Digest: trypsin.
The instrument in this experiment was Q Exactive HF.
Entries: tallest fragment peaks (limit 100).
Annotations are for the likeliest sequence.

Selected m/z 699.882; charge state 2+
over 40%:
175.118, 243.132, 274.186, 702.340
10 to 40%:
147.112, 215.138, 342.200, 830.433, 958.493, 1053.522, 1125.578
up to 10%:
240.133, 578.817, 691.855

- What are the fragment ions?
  [(175.118, "y1"), (215.138, "a2"), (243.132, "b2"), (274.186, "y2"), (342.200, "b3"), (578.817, "y10^2+"), (702.340, "y6"), (830.433, "y7"), (958.493, "y8"), (1125.578, "b10")]

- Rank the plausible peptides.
  LEVVQKPTDDVR
Confidence: 0.99
Alternatives: nothing close

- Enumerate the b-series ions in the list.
  b2, b3 and b10.